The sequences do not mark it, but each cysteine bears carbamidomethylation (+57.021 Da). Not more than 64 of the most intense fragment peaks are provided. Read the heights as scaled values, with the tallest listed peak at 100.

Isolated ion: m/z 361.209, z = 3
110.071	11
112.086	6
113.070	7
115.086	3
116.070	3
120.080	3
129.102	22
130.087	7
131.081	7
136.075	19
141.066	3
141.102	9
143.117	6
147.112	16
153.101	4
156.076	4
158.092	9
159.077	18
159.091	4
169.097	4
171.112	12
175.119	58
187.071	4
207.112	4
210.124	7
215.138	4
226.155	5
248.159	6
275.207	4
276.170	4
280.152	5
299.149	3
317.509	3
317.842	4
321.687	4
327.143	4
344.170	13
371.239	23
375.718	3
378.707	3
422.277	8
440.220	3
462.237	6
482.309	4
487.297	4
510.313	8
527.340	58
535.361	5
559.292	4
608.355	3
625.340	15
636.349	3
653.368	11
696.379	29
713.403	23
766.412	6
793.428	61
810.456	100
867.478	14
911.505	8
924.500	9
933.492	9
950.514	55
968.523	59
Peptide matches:
  LGTPADRPVR - near certain
Modified residues: none
Formula: C46H80N16O14
Theoretical neutral mass: 1080.6040 Da
Bonds covered: 8 of 9
Neutral mass: 1080.605 Da
Order taken from the database: P8-V9
What each peak is:
110.071	11 = none
112.086	6 = imm. R-NH3
113.070	7 = none
115.086	3 = none
116.070	3 = none
120.080	3 = none
129.102	22 = none
130.087	7 = none
131.081	7 = int GT-CO
136.075	19 = none
141.066	3 = int GT-H2O
141.102	9 = int PA-CO
143.117	6 = a2
147.112	16 = none
153.101	4 = b2-H2O
156.076	4 = none
158.092	9 = y1-NH3
159.077	18 = int GT
159.091	4 = none
169.097	4 = int PA
171.112	12 = b2
175.119	58 = y1
187.071	4 = int AD
207.112	4 = none
210.124	7 = none
215.138	4 = none
226.155	5 = none
248.159	6 = none
275.207	4 = none
276.170	4 = none
280.152	5 = none
299.149	3 = none
317.509	3 = none
317.842	4 = none
321.687	4 = y5^2+
327.143	4 = none
344.170	13 = none
371.239	23 = y3
375.718	3 = none
378.707	3 = none
422.277	8 = none
440.220	3 = none
462.237	6 = none
482.309	4 = none
487.297	4 = none
510.313	8 = y4-NH3
527.340	58 = y4
535.361	5 = none
559.292	4 = none
608.355	3 = none
625.340	15 = y5-NH3
636.349	3 = int PADRPV
653.368	11 = none
696.379	29 = y6-NH3
713.403	23 = y6
766.412	6 = none
793.428	61 = y7-NH3
810.456	100 = y7
867.478	14 = none
911.505	8 = y8
924.500	9 = none
933.492	9 = none
950.514	55 = y9-H2O
968.523	59 = y9

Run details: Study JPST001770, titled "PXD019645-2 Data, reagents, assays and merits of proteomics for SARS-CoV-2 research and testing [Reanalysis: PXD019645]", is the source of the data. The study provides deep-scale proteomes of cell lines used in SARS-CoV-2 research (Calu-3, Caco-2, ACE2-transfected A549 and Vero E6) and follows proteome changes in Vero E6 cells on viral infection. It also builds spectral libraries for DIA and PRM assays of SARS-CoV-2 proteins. The protease here was trypsin. Instrument of acquisition: Orbitrap Fusion Lumos.